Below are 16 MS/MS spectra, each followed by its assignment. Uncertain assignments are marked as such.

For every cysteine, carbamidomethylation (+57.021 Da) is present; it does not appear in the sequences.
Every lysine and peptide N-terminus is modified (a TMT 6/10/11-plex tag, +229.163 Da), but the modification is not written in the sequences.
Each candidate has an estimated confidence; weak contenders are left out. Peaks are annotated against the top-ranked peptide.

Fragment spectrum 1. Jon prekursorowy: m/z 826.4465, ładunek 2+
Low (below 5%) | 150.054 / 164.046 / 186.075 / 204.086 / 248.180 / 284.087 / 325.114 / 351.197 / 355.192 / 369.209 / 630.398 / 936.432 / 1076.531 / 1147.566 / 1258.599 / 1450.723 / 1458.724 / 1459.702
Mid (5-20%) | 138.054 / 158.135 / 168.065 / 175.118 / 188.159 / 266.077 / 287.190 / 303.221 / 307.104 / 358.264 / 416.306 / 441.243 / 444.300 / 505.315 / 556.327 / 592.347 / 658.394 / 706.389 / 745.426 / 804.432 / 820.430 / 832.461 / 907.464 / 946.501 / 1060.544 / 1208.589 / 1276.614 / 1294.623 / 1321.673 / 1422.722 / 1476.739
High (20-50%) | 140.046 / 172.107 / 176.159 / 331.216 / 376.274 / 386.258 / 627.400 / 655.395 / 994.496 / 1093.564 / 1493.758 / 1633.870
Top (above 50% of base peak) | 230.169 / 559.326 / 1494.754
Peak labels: 376.274 y1 +K | 505.315 y2 +E | 1093.564 y7 | 1208.589 y8 +D | 1321.673 y9 +L | 331.216 b1 +T | 444.300 b2 +L | 559.326 b3 +D | 1147.566 b8 | 1276.614 b9 +E | 358.264 y1-H2O | 1076.531 y7-NH3 | 1258.599 b9-H2O | 303.221 a1 | 416.306 a2 | 230.169 cleaved tag
Candidate: TLDSSEREEK
Certainty: likely, 65%
Alternatives: something else - long shot, 35%

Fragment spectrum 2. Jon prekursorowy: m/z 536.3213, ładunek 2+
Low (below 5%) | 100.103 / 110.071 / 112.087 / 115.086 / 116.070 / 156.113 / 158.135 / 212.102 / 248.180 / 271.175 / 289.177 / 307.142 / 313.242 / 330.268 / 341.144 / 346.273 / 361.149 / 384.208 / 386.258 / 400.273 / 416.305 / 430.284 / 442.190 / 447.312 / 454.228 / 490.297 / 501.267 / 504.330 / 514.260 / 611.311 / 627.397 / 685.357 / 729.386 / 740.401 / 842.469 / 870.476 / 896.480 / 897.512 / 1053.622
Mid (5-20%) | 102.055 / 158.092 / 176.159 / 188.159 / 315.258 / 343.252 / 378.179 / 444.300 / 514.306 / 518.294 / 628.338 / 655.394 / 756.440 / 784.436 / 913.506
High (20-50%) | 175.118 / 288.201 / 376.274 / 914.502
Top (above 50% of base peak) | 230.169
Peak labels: 175.118 y1 +R | 288.201 y2 +L | 628.338 y5 +PNE | 729.386 y6 +T | 343.252 b1 +L | 444.300 b2 +T | 655.394 b4 +PN | 784.436 b5 +E | 897.512 b6 +L | 158.092 y1-NH3 | 271.175 y2-NH3 | 514.260 y4-NH3 | 611.311 y5-NH3 | 315.258 a1 | 416.305 a2 | 627.397 a4 | 756.440 a5 | 341.144 PNE internal | 442.190 TPNE internal | 454.228 PNEL internal | 102.055 imm. E | 112.087 imm. R-NH3 | 230.169 cleaved tag
Candidate: LTPNELR
Certainty: toss-up, 50%
Alternatives: something else - toss-up, 50%

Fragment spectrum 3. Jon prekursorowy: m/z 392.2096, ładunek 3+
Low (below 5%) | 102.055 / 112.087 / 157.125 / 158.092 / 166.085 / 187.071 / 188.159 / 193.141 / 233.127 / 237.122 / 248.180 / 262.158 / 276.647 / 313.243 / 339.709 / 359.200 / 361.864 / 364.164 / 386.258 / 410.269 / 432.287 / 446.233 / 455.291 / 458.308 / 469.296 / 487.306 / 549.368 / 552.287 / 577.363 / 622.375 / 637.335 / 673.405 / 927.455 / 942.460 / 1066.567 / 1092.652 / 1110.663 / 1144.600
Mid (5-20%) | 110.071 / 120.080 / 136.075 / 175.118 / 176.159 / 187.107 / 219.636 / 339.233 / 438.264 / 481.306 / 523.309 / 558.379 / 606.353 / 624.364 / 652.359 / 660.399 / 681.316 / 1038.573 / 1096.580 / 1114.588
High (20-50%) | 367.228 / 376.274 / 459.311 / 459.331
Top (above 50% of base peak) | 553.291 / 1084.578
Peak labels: none made
Candidate: none found

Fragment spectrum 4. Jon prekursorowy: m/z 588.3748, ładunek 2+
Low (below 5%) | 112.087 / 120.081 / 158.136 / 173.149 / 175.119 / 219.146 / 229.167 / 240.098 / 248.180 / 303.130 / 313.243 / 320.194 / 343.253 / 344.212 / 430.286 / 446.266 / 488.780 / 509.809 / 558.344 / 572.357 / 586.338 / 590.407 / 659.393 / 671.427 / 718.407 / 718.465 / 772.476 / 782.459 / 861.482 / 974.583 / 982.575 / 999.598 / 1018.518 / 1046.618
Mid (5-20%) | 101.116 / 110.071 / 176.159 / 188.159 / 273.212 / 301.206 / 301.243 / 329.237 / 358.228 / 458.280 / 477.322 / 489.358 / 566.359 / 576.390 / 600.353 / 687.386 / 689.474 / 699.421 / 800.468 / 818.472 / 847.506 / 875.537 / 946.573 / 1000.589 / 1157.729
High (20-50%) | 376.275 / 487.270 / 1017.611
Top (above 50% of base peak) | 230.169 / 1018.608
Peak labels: 376.275 y1 +K | 477.322 y2 +T | 576.390 y3 +V | 689.474 y4 +I | 875.537 y6 +GE | 301.206 b1 +A | 358.228 b2 +G | 487.270 b3 +E | 600.353 b4 +I | 699.421 b5 +V | 800.468 b6 +T | 782.459 b6-H2O | 273.212 a1 | 572.357 a4 | 671.427 a5 | 772.476 a6 | 230.169 cleaved tag
Candidate: AGEIVTK
Certainty: very likely, 90%
Explained intensity: 44%
Order not shown by the fragments: none

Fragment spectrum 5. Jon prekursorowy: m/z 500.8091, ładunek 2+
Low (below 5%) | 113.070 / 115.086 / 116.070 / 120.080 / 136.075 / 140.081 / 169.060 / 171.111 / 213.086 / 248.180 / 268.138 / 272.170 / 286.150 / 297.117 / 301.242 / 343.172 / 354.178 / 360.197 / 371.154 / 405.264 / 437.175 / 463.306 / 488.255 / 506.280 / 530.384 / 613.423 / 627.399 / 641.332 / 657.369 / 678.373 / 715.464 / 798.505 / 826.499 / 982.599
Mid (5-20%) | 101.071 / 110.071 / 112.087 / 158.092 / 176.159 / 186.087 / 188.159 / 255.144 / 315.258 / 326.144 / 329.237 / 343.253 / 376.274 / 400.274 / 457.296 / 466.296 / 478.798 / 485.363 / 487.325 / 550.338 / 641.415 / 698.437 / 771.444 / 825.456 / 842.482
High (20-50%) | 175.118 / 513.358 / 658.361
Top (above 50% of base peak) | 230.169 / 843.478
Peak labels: 175.118 y1 +R | 360.197 y3 +GQ | 488.255 y4 +Q | 658.361 y6 +IG | 343.253 b1 +L | 513.358 b3 +IG | 641.415 b4 +Q | 698.437 b5 +G | 826.499 b6 +Q | 158.092 y1-NH3 | 286.150 y2-NH3 | 343.172 y3-NH3 | 641.332 y6-NH3 | 315.258 a1 | 485.363 a3 | 613.423 a4 | 798.505 a6 | 101.071 imm. Q | 112.087 imm. R-NH3 | 230.169 cleaved tag
Candidate: LIGQGQR
Certainty: toss-up, 45%
Alternatives: something else - toss-up, 55%

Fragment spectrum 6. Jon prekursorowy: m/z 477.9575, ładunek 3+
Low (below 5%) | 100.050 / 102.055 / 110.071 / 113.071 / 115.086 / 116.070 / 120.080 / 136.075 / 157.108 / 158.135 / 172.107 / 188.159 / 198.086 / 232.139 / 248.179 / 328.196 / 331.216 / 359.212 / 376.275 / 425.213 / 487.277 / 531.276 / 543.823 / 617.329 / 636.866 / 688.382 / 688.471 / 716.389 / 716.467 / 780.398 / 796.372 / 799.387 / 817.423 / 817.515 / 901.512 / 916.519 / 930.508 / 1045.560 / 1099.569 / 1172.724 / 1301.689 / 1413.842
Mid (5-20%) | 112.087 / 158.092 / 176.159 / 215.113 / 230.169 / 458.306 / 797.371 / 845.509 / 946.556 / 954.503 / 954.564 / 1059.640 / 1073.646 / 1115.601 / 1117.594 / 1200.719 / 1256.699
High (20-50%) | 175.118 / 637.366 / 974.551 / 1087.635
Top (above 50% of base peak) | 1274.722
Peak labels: 175.118 y1 +R | 232.139 y2 +G | 458.306 y4 +IL | 716.389 y6 +EE | 1073.646 y7 +K | 359.212 b1 +E | 716.467 b2 +K | 845.509 b3 +E | 974.551 b4 +E | 1087.635 b5 +I | 1200.719 b6 +L | 157.108 y1-H2O | 158.092 y1-NH3 | 215.113 y2-NH3 | 328.196 y3-NH3 | 331.216 a1 | 688.471 a2 | 817.515 a3 | 946.556 a4 | 1059.640 a5 | 1172.724 a6 | 102.055 imm. E | 112.087 imm. R-NH3 | 230.169 cleaved tag
Candidate: EKEEILGR
Certainty: very likely, 95%
Explained intensity: 43%
Order not shown by the fragments: none

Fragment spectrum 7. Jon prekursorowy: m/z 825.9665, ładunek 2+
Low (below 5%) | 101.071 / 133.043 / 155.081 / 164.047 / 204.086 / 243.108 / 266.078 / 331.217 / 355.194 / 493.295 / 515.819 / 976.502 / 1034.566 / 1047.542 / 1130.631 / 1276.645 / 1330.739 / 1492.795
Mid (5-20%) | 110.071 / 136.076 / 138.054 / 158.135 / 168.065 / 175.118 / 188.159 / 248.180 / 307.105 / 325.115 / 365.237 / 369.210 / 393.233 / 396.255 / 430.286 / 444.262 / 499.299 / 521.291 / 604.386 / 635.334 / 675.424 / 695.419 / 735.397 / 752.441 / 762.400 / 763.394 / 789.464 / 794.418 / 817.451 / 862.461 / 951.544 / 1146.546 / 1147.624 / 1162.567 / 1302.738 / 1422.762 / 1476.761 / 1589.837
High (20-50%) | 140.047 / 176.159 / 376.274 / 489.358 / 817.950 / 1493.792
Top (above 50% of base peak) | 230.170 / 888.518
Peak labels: none made
Candidate: none found

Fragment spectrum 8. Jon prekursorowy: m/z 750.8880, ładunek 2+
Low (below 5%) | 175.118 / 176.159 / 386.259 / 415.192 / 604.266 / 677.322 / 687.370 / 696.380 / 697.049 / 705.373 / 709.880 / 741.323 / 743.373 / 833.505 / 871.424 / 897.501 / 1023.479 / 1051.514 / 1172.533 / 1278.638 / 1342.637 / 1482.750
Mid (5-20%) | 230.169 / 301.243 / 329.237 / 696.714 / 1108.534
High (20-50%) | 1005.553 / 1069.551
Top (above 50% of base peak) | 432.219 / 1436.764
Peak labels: none made
Candidate: none found

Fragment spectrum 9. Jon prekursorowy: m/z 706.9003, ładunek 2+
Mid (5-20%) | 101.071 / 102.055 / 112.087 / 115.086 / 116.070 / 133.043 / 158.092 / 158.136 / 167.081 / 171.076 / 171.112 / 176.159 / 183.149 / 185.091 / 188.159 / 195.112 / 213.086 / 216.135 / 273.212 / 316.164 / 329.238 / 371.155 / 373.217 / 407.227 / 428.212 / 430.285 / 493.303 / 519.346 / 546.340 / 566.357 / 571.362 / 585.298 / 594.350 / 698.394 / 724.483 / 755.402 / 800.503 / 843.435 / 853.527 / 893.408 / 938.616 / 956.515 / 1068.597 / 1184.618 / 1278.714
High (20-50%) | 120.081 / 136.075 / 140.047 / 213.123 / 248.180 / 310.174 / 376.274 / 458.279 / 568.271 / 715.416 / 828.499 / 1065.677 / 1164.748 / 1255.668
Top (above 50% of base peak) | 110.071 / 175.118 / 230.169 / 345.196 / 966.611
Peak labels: 175.118 y1 +R | 585.298 y5 | 755.402 y7 +GL | 1068.597 y10 +LLS | 345.196 b1 +D | 458.279 b2 +L | 571.362 b3 +L | 715.416 b5 +SG | 828.499 b6 +L | 158.092 y1-NH3 | 568.271 y5-NH3 | 430.285 a2 | 800.503 a6 | 102.055 imm. E | 112.087 imm. R-NH3 | 230.169 cleaved tag
Candidate: DLLSGLPPSER
Certainty: very likely, 90%
Explained intensity: 35%
Order not shown by the fragments: P7-E10

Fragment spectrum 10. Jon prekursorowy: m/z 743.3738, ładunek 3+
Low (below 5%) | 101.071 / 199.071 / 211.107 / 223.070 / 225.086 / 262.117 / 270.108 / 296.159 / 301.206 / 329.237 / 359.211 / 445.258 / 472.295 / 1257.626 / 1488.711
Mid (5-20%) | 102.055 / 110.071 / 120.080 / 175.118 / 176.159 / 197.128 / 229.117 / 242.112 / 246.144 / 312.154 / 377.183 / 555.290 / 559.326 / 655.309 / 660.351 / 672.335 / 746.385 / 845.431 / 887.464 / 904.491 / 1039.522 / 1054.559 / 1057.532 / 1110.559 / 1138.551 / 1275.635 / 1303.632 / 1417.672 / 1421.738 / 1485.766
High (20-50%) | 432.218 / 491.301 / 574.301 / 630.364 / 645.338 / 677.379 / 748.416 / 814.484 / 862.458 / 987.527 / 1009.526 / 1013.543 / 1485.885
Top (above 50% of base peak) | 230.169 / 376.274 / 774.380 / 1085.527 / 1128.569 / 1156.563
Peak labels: none made
Candidate: none found

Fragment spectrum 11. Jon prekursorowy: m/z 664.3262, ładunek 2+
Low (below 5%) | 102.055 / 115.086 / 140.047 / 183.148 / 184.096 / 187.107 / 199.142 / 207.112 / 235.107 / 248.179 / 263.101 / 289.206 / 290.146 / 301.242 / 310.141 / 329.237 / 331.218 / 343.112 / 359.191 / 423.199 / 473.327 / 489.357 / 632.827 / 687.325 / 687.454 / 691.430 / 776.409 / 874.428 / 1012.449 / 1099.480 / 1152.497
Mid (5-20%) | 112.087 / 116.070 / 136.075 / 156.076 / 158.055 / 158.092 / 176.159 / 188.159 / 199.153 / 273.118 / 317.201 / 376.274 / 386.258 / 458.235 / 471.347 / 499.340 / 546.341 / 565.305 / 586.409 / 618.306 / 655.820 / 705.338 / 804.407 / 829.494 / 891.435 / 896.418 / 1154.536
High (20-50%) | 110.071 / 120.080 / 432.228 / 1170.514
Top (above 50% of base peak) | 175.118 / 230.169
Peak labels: 175.118 y1 +R | 290.146 y2 +D | 896.418 y7 | 317.201 b1 +S | 432.228 b2 +D | 618.306 b3 +W | 705.338 b4 +S | 804.407 b5 +V | 891.435 b6 +S | 158.092 y1-NH3 | 273.118 y2-NH3 | 687.325 b4-H2O | 289.206 a1 | 776.409 a5 | 187.107 SV internal | 207.112 SF-CO internal | 235.107 SF internal | 263.101 FD internal | 112.087 imm. R-NH3 | 120.080 imm. F | 230.169 cleaved tag
Candidate: SDWSVSFDR
Certainty: near certain, 98%
Explained intensity: 54%
Order not shown by the fragments: none

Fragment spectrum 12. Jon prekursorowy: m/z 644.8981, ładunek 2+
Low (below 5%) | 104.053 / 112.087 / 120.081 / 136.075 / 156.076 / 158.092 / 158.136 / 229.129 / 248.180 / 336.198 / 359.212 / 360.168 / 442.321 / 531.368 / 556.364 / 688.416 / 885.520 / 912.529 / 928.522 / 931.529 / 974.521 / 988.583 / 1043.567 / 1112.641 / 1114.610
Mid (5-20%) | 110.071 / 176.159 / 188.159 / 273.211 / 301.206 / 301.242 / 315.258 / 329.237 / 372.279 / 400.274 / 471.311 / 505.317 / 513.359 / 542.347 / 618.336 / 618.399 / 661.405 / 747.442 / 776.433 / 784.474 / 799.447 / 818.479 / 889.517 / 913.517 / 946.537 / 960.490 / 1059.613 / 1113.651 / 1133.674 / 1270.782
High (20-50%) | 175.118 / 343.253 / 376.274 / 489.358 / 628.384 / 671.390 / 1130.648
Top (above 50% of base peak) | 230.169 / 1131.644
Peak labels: 376.274 y1 +K | 505.317 y2 +E | 618.399 y3 +L | 747.442 y4 +E | 818.479 y5 +A | 946.537 y6 +Q | 343.253 b1 +L | 471.311 b2 +Q | 542.347 b3 +A | 671.390 b4 +E | 784.474 b5 +L | 913.517 b6 +E | 928.522 y6-H2O | 315.258 a1 | 885.520 a6 | 230.169 cleaved tag
Candidate: LQAELEK
Certainty: very likely, 95%
Explained intensity: 39%
Order not shown by the fragments: none

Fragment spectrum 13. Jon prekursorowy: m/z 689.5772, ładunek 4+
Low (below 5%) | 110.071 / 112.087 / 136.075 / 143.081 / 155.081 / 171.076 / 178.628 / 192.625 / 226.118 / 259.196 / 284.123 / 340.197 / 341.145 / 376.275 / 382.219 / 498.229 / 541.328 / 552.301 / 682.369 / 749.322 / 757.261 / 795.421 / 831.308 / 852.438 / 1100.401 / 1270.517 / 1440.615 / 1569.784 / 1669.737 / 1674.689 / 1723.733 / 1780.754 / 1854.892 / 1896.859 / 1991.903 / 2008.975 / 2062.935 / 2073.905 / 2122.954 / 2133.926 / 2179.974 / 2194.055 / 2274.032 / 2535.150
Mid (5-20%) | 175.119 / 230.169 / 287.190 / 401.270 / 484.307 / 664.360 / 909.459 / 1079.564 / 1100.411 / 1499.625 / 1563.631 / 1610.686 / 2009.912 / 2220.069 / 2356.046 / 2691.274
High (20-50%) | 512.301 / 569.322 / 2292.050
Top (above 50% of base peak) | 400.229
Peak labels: none made
Candidate: not identified

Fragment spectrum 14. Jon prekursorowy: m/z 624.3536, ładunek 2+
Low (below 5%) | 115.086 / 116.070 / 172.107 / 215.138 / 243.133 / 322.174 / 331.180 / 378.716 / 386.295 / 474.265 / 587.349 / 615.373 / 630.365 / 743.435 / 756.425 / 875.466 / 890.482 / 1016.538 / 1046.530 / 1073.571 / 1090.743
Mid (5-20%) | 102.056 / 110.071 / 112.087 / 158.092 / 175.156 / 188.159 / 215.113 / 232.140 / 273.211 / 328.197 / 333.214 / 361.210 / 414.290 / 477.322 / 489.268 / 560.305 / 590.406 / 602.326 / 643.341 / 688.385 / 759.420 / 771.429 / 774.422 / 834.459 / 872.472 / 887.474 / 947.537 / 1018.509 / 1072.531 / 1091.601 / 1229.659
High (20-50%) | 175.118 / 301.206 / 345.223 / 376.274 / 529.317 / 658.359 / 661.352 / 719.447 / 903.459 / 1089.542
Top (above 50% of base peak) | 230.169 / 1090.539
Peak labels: 175.118 y1 +R | 232.140 y2 +G | 345.223 y3 +L | 474.265 y4 +E | 587.349 y5 +I | 361.210 b1 +M | 489.268 b2 +Q | 560.305 b3 +A | 661.352 b4 +T | 158.092 y1-NH3 | 215.113 y2-NH3 | 328.197 y3-NH3 | 643.341 b4-H2O | 756.425 b5-H2O | 333.214 a1 | 102.056 imm. E | 112.087 imm. R-NH3 | 230.169 cleaved tag
Candidate: MQATIELGR
Certainty: near certain, 99%
Explained intensity: 37%
Order not shown by the fragments: none

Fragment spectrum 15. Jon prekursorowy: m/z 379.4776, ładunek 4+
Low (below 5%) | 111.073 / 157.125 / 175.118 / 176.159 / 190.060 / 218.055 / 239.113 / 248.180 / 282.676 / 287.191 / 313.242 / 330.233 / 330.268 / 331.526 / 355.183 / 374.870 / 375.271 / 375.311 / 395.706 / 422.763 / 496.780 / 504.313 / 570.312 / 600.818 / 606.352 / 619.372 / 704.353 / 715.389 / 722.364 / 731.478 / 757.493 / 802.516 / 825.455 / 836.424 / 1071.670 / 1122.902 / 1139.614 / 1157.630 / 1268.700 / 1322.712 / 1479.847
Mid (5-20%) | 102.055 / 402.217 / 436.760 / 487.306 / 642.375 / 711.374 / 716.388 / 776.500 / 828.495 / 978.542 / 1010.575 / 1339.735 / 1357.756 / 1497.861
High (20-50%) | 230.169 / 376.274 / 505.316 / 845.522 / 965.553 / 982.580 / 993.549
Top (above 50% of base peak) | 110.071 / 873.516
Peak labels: 376.274 y1 +K | 505.316 y2 +E | 642.375 y3 +H | 287.191 b1 +G | 402.217 b2 +D | 873.516 b4 +KN | 1010.575 b5 +H | 1139.614 b6 +E | 570.312 b6^2 | 487.306 y2-H2O | 993.549 b5-NH3 | 731.478 a3 | 845.522 a4 | 982.580 a5 | 102.055 imm. E | 110.071 imm. H | 230.169 cleaved tag | 111.073 imm. H M+1
Candidate: GDKNHEK
Certainty: very likely, 85%
Alternatives: something else - long shot, 15%
Explained intensity: 72%
Order not shown by the fragments: K3-N4

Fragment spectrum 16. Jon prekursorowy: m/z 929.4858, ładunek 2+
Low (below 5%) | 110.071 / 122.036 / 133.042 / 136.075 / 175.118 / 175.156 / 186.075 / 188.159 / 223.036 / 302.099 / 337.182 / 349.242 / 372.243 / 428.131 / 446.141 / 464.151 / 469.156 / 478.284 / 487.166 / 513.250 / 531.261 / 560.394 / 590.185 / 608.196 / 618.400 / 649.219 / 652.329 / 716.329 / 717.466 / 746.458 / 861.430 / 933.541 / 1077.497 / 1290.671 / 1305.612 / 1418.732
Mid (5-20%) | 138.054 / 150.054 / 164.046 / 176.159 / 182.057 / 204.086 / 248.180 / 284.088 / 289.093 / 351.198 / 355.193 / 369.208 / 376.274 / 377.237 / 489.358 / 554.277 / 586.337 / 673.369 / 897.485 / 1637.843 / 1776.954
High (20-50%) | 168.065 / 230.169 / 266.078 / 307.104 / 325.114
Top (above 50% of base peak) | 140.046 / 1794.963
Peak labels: 376.274 y1 +K | 489.358 y2 +L | 618.400 y3 +E | 717.466 y4 +V | 933.541 y6 +SE | 377.237 b1 +F | 478.284 b2 +T | 861.430 b6-CH4SO | 1077.497 b8-CH4SO | 1305.612 b10-CH4SO | 349.242 a1 | 897.485 precursor-CH4SO^2 | 230.169 cleaved tag
Candidate: FTM[Oxidation]GQDSEVELK
Certainty: very likely, 90%
Explained intensity: 16%
Order not shown by the fragments: M3-D6, S7-E8

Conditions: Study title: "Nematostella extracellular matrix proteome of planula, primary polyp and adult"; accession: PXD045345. The analysed material came from Nematostella vectensis. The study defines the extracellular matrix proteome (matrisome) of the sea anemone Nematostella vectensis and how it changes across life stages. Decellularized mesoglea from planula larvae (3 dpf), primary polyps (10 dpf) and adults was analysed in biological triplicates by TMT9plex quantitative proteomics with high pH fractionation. Peptides were produced with trypsin as the protease. Source instrument: Q Exactive.